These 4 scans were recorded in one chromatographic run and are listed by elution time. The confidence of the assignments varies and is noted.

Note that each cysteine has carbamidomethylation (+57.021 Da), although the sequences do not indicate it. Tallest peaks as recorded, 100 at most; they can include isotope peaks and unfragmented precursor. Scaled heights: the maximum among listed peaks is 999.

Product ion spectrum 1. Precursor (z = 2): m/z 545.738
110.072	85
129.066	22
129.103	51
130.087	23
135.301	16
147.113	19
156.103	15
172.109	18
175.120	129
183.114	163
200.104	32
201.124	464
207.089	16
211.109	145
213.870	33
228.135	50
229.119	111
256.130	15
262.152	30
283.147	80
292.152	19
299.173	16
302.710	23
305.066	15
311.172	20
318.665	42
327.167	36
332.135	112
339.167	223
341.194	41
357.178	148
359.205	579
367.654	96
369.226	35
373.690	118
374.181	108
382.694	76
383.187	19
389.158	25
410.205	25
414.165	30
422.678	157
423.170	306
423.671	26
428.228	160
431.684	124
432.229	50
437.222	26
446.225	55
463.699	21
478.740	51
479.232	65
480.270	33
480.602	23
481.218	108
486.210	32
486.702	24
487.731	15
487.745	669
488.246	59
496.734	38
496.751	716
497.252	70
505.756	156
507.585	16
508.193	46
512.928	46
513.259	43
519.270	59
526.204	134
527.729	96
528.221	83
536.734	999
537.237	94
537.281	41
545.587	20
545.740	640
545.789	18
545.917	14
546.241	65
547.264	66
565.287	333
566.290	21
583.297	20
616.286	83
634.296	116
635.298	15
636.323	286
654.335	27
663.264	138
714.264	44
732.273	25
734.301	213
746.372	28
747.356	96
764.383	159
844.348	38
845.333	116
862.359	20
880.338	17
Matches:
1. EVQAHS(ph)PSR (99%)
Backbone bonds with an ion: 8 of 8 | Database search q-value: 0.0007 | From protein: Microtubule-associated protein 2 (MAP2, P11137) | Position in protein: 1475-1483 | Termini: one end was not made by the enzyme
Labelled peaks:
mz,ion
110.07,immonium H
172.11,int. QA-CO
175.12,y1
200.10,int. QA
201.12,a2
211.11,b2-H2O
228.14,int. VQ
229.12,b2
262.15,y2
283.15,y5-H3PO4^2
299.17,int. VQA
305.07,int. HS(ph)
318.67,y6-H3PO4^2
332.14,y5^2
339.17,b3-H2O
341.19,y3-H2O
357.18,b3
359.21,y3
367.65,y6^2
382.69,y7-H3PO4^2
410.21,b4-H2O
422.68,y7-H2O^2
423.17,y7-NH3^2
423.67,y7-NH3^2 isotope
428.23,y4-H3PO4
431.68,y7^2
432.23,y8-H3PO4^2
481.22,y8^2
496.75,precursor-H3PO4^2
497.25,precursor-H3PO4^2 isotope
508.19,y4-H2O
526.20,y4
536.73,precursor-H2O^2
537.24,precursor-H2O^2 isotope
545.74,precursor^2
546.24,precursor^2 isotope
565.29,y5-H3PO4
566.29,y5-H3PO4 isotope
634.30,b6-H3PO4
635.30,b6-H3PO4 isotope
636.32,y6-H3PO4
663.26,y5
714.26,b6-H2O
732.27,b6
734.30,y6
764.38,y7-H3PO4
844.35,y7-H2O
845.33,y7-NH3
862.36,y7

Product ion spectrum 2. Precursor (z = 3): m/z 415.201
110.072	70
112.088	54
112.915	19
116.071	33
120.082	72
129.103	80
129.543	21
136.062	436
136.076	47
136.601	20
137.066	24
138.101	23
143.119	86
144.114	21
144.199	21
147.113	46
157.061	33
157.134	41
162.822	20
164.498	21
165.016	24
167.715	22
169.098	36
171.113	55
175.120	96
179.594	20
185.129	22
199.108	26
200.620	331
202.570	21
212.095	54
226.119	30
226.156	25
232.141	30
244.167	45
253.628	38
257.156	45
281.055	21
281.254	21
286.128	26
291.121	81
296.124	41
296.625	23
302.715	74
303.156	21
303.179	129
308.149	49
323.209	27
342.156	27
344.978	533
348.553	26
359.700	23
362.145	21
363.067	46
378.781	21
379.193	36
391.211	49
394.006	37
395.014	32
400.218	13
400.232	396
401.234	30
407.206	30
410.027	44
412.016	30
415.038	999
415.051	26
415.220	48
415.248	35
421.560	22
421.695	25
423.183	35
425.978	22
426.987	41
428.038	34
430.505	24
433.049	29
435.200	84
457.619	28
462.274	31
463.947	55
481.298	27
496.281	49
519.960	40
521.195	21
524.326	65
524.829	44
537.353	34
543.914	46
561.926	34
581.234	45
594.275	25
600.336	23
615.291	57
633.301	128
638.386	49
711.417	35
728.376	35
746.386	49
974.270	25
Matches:
1. S(ph)DLHPTLPAGR (99%)
Backbone bonds with an ion: 5 of 10 | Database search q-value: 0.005 | From protein: Cell cycle control protein 50A (TMEM30A, Q9NV96) | Position in protein: 280-290
Labelled peaks:
mz,ion
110.07,immonium H
112.09,immonium R-NH3
175.12,y1
200.62,y4^2
226.12,int. PAG
232.14,y2
303.18,y3
400.23,y4
401.23,y4 isotope
435.20,b4-H3PO4
633.30,b6-H3PO4
711.42,y7
746.39,b7-H3PO4

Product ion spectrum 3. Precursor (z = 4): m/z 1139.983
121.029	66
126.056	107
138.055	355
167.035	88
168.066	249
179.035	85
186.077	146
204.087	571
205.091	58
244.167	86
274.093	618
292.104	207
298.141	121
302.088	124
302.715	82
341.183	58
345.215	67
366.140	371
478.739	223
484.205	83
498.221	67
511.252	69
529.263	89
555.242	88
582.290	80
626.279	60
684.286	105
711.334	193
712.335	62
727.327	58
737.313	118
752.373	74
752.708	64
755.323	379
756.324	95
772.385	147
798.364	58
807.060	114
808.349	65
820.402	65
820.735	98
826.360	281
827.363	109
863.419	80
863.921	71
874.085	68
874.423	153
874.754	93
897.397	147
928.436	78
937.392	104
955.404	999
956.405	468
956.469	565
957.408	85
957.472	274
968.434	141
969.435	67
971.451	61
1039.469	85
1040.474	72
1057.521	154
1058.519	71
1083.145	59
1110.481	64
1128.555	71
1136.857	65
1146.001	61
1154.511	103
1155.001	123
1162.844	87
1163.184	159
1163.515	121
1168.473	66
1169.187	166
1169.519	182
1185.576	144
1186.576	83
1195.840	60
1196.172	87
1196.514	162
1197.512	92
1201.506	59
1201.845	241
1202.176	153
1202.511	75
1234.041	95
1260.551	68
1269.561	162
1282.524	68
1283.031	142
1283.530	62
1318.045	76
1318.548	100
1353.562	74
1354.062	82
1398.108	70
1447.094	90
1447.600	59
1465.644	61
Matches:
1. AISQEDQLATCWQAEHCGEVHNKDM(ox)SWPEEMSFTAN(deam)SSK via the M+1 peak (10%)
2. AISQEDQLATCWQAEHCGEVHN(deam)KDM(ox)SWPEEMSFTANSSK via the M+1 peak (10%)
3. AISQEDQLATCWQAEHCGEVHNKDMSWPEEM(ox)SFTANSSK via the M+2 peak (10%)
Labelled peaks, taking the likeliest candidate:
mz,ion
244.17,a3
511.25,b5-H2O
529.26,b5
626.28,b6-H2O
755.32,b7-NH3
756.32,b7-NH3 isotope
956.47,b9
957.47,b9 isotope
1057.52,b10
1058.52,b10 isotope

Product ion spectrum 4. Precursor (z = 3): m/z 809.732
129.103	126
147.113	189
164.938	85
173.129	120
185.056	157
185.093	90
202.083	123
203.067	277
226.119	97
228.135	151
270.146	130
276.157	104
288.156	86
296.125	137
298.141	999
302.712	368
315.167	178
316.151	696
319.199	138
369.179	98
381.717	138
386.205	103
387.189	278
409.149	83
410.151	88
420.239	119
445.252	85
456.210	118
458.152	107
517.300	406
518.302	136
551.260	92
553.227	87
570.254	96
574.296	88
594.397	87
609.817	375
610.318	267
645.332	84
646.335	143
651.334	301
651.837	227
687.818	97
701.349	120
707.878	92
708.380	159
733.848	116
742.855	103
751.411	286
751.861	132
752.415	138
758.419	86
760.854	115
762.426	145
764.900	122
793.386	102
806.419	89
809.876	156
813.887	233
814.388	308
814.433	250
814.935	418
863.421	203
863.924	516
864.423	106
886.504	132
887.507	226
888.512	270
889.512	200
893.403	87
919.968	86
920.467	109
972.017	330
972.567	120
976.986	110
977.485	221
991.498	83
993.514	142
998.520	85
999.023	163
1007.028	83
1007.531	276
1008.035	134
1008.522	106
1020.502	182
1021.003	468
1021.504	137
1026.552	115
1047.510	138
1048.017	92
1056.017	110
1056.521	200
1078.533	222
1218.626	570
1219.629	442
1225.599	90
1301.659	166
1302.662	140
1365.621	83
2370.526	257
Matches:
1. DSLASNIVNLT(ph)PQNQPHPTATK via the M+1 peak (99%)
Backbone bonds with an ion: 13 of 21 | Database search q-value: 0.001 | From protein: Calmodulin-regulated spectrin-associated protein 1 (CAMSAP1, Q5T5Y3) | Position in protein: 502-523
Labelled peaks:
mz,ion
129.10,y1-H2O
147.11,y1
185.06,b2-H2O
202.08,int. SN
203.07,b2
226.12,int. PQ
228.14,int. NI
270.15,int. PTA
288.16,a3
298.14,b3-H2O
315.17,int. SNI
316.15,b3
319.20,y3
369.18,b4-H2O
386.21,int. LASN
387.19,b4
409.15,int. NLT(ph)
456.21,b5-H2O
517.30,y5
518.30,y5 isotope
570.25,b6-H2O
609.82,y11^2
610.32,y11^2 isotope
651.33,y12-H3PO4^2
651.84,y12-H3PO4^2 isotope
701.35,b7
707.88,y13-H3PO4^2
708.38,y13-H3PO4^2 isotope
751.41,y7
752.42,y7 isotope
764.90,y14-H3PO4^2
813.89,y14^2
814.39,y14^2 isotope
814.43,y15-H3PO4^2
814.94,y15-H3PO4^2 isotope
863.42,y15^2
863.92,y15^2 isotope
864.42,y15^2 2nd isotope
919.97,y16^2
920.47,y16^2 isotope
976.99,y17^2
977.49,y17^2 isotope
993.51,y9
1007.03,y19-H3PO4^2
1007.53,y19-H3PO4^2 isotope
1008.04,y19-H3PO4^2 2nd isotope
1020.50,y18^2
1021.00,y18^2 isotope
1021.50,y18^2 2nd isotope
1047.51,y19-NH3^2
1048.02,y19-NH3^2 isotope
1056.02,y19^2
1056.52,y19^2 isotope
1218.63,y11
1219.63,y11 isotope
1301.66,y12-H3PO4
1302.66,y12-H3PO4 isotope

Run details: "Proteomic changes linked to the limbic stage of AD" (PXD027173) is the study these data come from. The sample was taken from Homo sapiens. Experimental condition: material: brain tissue, perirhinal cortex; clinical group: Alzheimer's disease (Braak stage III-IV); extract: Fe(III)-IMAC phosphopeptide enrichment. Digest: trypsin. Spectra from Q Exactive HF, fragmentation method HCD.